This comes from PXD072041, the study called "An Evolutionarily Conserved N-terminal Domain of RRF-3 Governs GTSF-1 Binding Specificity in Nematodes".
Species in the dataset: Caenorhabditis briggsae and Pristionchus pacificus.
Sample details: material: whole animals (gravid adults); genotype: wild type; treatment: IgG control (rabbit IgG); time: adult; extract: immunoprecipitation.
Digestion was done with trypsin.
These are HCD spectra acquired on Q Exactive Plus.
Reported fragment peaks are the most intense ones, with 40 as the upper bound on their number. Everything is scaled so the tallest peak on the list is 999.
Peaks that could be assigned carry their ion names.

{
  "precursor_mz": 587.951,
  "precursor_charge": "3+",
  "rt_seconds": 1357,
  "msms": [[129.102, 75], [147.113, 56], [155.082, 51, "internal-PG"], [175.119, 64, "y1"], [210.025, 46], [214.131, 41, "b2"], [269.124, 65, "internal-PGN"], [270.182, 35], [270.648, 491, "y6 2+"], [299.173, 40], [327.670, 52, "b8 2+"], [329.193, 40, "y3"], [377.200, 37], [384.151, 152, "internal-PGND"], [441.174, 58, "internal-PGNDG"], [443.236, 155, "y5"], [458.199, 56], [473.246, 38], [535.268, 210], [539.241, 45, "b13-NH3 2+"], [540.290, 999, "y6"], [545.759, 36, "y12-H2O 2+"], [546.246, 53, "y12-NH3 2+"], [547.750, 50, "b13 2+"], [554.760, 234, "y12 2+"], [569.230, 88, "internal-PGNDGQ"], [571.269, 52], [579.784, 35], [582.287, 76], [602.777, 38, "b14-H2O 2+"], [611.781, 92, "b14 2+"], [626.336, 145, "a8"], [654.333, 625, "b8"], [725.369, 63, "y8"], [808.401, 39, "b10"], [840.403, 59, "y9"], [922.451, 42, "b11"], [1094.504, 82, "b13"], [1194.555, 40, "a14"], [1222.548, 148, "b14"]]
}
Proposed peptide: GRPGASGAPGNDGQPGGPGR, probability 0.99
Modifications: none
Molecular formula: C70H112N28O26
Intensity explained: 84%
Cleavages seen: 10 of 19
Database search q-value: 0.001
From protein: Collagen (WBGene00280448, A0A2A6BZS8)
Observed mass: 1760.831 Da